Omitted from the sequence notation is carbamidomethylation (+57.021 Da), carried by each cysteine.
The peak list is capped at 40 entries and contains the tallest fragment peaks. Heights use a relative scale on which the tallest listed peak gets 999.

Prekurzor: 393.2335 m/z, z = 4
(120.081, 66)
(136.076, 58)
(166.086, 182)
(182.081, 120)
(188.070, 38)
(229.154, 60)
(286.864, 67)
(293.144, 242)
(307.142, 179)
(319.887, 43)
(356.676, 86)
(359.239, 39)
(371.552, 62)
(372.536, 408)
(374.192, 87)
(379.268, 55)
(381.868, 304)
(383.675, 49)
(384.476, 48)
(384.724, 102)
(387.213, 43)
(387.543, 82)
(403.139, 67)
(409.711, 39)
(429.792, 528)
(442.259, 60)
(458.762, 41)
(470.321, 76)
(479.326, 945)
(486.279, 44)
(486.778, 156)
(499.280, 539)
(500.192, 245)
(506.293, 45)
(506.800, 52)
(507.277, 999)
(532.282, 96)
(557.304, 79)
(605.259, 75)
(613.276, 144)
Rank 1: CNQPLVTIAKGKKL
Confidence: probable
Elemental formula: C69H124N20O19S
Monoisotopic mass: 1568.9072 Da
Precursor error: -1.5 ppm
Matched intensity: 33%
Bond coverage: 5 of 13
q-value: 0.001
Protein's organism: Chlamydomonas reinhardtii
Neutral mass: 1568.905 Da
Order not fixed by the main ion series: C1-Q3, I8-L14
Assignments: 286.864 [y8+++] | 319.887 [y9+++] | 379.268 [y7++] | 403.139 [b3+] | 429.792 [y8++] | 470.321 [y9-H2O++] | 479.326 [y9++] | 500.192 [b4+] | 613.276 [b5+]

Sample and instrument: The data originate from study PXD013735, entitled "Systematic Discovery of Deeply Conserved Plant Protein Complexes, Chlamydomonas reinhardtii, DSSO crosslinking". Material from Chlamydomonas reinhardtii was analysed. Native lysate fractionated on BioSep SEC-s-4000; fractions crosslinked with 0.5 mM DSSO for 1 h, ultrafiltered, reduced/alkylated, digested with trypsin or chymotrypsin, C18 desalted; Orbitrap Fusion Lumos, 135 min data-dependent MS2 (CID) and MS3 (HCD) crosslink method. The peptides result from digestion with chymotrypsin. Setup: Orbitrap Fusion Lumos, CID.